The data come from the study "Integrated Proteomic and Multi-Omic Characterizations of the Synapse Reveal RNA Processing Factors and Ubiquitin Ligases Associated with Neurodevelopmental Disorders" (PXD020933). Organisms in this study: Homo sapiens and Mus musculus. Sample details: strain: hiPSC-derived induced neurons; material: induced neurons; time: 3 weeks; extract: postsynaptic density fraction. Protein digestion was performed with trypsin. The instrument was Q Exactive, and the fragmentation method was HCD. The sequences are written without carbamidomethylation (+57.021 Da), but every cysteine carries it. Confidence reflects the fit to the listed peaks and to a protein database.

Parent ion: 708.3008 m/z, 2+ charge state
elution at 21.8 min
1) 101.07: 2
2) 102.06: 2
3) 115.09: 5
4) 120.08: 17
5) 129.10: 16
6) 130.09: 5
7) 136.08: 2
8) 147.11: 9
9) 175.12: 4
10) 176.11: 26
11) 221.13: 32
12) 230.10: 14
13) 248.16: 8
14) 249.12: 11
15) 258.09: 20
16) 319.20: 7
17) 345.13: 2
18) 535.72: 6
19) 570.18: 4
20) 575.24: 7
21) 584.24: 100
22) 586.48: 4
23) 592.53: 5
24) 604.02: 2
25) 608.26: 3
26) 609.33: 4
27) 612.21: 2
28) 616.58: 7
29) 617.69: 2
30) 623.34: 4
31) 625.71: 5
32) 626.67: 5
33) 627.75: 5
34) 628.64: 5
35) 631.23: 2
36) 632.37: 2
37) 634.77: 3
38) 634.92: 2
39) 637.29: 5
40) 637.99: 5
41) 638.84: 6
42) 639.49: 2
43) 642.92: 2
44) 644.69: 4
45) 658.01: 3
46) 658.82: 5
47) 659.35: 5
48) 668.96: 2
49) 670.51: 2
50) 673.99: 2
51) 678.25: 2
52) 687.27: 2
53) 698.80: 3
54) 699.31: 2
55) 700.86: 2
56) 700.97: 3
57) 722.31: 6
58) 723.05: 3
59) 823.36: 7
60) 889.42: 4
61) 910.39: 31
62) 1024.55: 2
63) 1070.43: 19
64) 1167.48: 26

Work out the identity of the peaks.
147.11 y1
248.16 y2
319.20 y3
722.31 y6
823.36 y7
910.39 y8
1070.43 y9
535.72 y9^2
1167.48 y10
584.24 y10^2
634.77 y11^2
249.12 b2
129.10 y1-H2O
130.09 y1-NH3
221.13 a2
230.10 PC-CO internal
258.09 PC internal
345.13 PCS internal
102.06 imm(E)
120.08 imm(F)

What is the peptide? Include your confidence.
FTPCSTNCEATK
P(correct): 99%

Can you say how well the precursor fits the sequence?
Theory gives m/z 708.3001; the error is then +1.0 ppm.